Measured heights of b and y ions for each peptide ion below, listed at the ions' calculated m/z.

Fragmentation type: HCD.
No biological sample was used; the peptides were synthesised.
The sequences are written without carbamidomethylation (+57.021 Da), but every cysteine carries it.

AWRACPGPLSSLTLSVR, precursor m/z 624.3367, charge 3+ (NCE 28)
175.119   9 (y1)
258.124   1 (b2)
274.187   5 (y2)
323.150   4 (b5++)
361.219   19 (y3)
371.676   4 (b6++)
400.187   57 (b7++)
414.225   5 (b3)
448.713   52 (b8++)
474.303   27 (y4)
485.262   5 (b4)
505.255   30 (b9++)
536.822   21 (y10++)
548.771   18 (b10++)
575.351   93 (y5)
592.287   6 (b11++)
613.859   12 (y12++)
645.293   41 (b5)
648.830   3 (b12++)
688.435   33 (y6)
693.874   1 (y13++)
699.353   6 (b13++)
742.345   1 (b6)
775.467   50 (y7)
799.367   90 (b7)
807.443   5 (y15++)
862.499   100 (y8)
975.583   19 (y9)
1009.504   12 (b9)
1072.636   15 (y10)
1096.536   4 (b10)
1129.658   3 (y11)
1183.568   5 (b11)

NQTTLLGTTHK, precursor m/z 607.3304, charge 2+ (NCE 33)
147.113   7 (y1)
243.109   64 (b2)
284.172   16 (y2)
344.156   12 (b3)
385.219   9 (y3)
435.756   1 (y8++)
445.204   2 (b4)
486.267   11 (y4)
486.280   11 (y9++)
534.278   2 (b10++)
543.289   60 (y5)
550.309   3 (y10++)
558.288   1 (b5)
656.373   52 (y6)
671.372   2 (b6)
769.457   32 (y7)
870.504   56 (y8)
971.552   100 (y9)
1067.548   1 (b10)

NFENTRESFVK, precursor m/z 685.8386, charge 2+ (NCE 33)
147.113   100 (y1)
246.181   47 (y2)
262.119   42 (b2)
391.161   20 (b3)
393.250   10 (y3)
446.201   7 (b7++)
480.282   14 (y4)
489.717   11 (b8++)
490.762   8 (y8++)
505.204   1 (b4)
555.283   16 (y9++)
563.252   5 (b9++)
609.324   5 (y5)
628.817   33 (y10++)
762.353   8 (b6)
765.425   8 (y6)
866.473   14 (y7)
891.396   15 (b7)
978.428   43 (b8)
980.516   44 (y8)
1109.559   75 (y9)
1125.496   96 (b9)
1224.564   54 (b10)
1256.627   5 (y10)

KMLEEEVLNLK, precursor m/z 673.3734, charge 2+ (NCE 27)
147.113   30 (y1)
260.143   25 (b2)
260.197   25 (y2)
358.221   1 (y6++)
373.227   19 (b3)
374.240   30 (y3)
430.215   3 (b7++)
486.757   3 (b8++)
487.324   22 (y4)
502.269   12 (b4)
543.779   5 (b9++)
586.392   16 (y5)
609.326   5 (y10++)
631.312   10 (b5)
715.435   20 (y6)
760.355   11 (b6)
844.477   31 (y7)
859.423   21 (b7)
972.507   22 (b8)
973.520   48 (y8)
1086.604   100 (y9)
1199.634   14 (b10)
1217.645   61 (y10)

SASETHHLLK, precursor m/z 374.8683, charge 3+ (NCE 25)
147.113   26 (y1)
159.076   28 (b2)
255.674   3 (y4++)
260.197   7 (y2)
324.203   4 (y5++)
373.281   4 (y3)
374.727   19 (y6++)
439.248   4 (y7++)
482.764   100 (y8++)
510.340   10 (y4)
518.283   25 (y9++)
647.399   8 (y5)
748.446   11 (y6)
877.489   1 (y7)